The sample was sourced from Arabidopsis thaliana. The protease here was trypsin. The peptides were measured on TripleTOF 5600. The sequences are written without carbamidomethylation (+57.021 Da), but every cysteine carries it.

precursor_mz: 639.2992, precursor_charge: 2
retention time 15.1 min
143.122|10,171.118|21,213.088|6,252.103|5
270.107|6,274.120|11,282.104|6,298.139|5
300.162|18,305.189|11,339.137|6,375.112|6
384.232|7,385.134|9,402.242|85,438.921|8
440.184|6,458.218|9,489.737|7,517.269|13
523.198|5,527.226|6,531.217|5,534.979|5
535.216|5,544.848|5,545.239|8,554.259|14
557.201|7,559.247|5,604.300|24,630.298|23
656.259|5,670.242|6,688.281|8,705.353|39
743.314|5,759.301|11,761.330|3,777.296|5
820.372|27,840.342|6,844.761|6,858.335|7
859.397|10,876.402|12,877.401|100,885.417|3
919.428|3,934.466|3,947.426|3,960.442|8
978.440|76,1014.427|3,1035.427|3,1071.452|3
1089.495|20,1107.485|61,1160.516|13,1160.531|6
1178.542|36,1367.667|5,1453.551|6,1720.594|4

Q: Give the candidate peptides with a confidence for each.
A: VAETGDTSDPSAK
Match confidence: very high, 99%

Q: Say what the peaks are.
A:
213.088 int(DP)
300.162 b3
305.189 y3
384.232 y4-H2O
402.242 y4
458.218 b5
517.269 y5
545.239 y11-H2O++
554.259 y11++
604.300 y6
630.298 precursor-H2O++
705.353 y7
743.314 b8-H2O
761.330 b8
820.372 y8
858.335 b9-H2O
859.397 y9-H2O
877.401 y9
960.442 y10-H2O
978.440 y10
1089.495 y11-H2O
1107.485 y11
1160.516 y12-H2O
1178.542 y12